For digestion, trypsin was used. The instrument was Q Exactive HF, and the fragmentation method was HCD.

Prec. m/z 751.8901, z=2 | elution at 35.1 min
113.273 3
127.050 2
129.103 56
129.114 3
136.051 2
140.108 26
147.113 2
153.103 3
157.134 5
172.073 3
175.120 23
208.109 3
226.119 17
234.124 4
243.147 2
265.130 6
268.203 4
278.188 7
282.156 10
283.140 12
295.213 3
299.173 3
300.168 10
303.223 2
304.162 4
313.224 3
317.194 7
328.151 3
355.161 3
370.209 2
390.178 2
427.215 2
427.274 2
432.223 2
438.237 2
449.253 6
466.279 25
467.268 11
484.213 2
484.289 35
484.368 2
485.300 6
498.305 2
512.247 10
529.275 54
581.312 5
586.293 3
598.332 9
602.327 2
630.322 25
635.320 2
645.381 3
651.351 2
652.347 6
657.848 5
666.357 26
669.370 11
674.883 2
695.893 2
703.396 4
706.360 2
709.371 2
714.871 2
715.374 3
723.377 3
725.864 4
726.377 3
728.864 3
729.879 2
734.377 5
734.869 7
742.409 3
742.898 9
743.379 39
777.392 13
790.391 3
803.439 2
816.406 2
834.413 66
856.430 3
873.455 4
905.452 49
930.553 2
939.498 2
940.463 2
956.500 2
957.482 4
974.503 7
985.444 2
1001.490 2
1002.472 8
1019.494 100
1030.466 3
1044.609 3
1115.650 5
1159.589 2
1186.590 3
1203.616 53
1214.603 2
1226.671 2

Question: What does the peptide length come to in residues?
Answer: 13 residues long.

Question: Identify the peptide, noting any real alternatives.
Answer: GNKK(prop)NAGFTPQER, 90%

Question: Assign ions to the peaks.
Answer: 129.114 imm(R), 172.073 b2, 175.120 y1, 226.119 internal-PQ, 243.147 internal-NK, 282.156 b3-18, 283.140 b3-17, 299.173 internal-K(prop)N, 300.168 b3, 304.162 y2, 313.224 internal-KK(prop), 355.161 internal-PQE, 370.209 internal-K(prop)NA, 390.178 internal-NAGF, 432.223 y3, 466.279 b4-18, 484.289 b4, 498.305 internal-KK(prop)NA, 512.247 y4-17, 529.275 y4, 581.312 b5-17, 598.332 b5, 630.322 y5, 652.347 b6-17, 657.848 y11-17^2, 666.357 y11^2, 669.370 b6, 709.371 b7-17, 714.871 y12-17^2, 715.374 y12-17^2 isotope, 723.377 y12^2, 743.379 p-17^2, 777.392 y6, 816.406 y7-18, 834.413 y7, 856.430 b8-17, 873.455 b8, 905.452 y8, 956.500 b9-18, 957.482 b9-17, 974.503 b9, 1001.490 y9-18, 1002.472 y9-17, 1019.494 y9, 1186.590 y10-17, 1203.616 y10

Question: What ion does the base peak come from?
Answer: m/z 1019.494: y9, the last 9 residues (NAGFTPQER), charge 1+.